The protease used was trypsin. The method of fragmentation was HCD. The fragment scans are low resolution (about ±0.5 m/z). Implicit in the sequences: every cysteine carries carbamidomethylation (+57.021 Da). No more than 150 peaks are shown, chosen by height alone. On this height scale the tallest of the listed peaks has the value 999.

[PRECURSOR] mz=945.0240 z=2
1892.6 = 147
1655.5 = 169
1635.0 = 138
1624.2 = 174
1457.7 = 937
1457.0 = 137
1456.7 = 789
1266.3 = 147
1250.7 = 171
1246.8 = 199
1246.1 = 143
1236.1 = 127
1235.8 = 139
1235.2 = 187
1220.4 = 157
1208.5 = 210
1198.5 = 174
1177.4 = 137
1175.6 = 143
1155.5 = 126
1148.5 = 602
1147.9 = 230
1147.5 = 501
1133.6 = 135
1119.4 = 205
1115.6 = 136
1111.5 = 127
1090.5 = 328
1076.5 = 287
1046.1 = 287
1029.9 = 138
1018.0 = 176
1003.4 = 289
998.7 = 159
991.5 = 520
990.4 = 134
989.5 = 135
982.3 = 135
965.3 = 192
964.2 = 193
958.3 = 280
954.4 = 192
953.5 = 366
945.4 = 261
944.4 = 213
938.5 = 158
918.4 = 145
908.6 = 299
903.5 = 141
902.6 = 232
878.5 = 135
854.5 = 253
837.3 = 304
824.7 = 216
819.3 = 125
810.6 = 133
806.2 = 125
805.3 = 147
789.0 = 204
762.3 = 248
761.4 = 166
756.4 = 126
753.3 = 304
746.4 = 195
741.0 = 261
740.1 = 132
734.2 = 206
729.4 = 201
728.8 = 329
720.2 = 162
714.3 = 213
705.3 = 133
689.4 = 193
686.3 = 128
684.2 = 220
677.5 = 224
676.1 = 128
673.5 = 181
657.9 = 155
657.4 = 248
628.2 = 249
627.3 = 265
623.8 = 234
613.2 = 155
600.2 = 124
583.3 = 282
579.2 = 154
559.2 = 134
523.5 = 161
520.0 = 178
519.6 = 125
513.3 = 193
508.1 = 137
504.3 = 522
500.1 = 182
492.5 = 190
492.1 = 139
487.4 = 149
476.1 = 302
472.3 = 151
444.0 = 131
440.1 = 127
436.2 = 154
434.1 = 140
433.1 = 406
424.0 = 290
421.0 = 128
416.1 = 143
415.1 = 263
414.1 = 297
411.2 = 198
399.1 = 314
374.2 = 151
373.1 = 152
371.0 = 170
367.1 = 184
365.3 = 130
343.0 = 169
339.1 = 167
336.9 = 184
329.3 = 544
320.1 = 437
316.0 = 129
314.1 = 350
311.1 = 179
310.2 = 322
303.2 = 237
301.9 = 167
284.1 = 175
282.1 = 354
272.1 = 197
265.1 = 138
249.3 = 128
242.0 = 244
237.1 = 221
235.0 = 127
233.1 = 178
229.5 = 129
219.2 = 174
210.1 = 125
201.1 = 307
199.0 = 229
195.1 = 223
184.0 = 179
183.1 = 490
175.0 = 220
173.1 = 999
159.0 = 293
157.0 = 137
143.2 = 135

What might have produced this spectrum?
(carb)-EFLPIVGHVQVAQVPGR
Assignment confidence: 85%

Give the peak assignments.
157.0 -> y1-H2O+; 173.1 -> b1+; 175.0 -> y1+; 301.9 -> b2-H2O+; 320.1 -> b2+; 329.3 -> y3+; 411.2 -> y4-NH3+; 433.1 -> b3+; 434.1 -> b3+ isotope; 627.3 -> y6+; 714.3 -> a6+; 728.8 -> y14++; 854.5 -> y8+; 918.4 -> b8-H2O+; 953.5 -> y9+; 954.4 -> y9+ isotope; 1090.5 -> y10+; 1147.5 -> y11+; 1246.8 -> y12+; 1456.7 -> y14+

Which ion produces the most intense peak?
That peak, m/z 173.1, is b1+: the first residue (E), charge 1+.

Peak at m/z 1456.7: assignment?
You are looking at y14+ at m/z 1456.7, which corresponds to the last 14 residues (PIVGHVQVAQVPGR), charge 1+.

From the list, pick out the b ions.
b1, b2 and b3.

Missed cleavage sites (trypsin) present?
None were missed.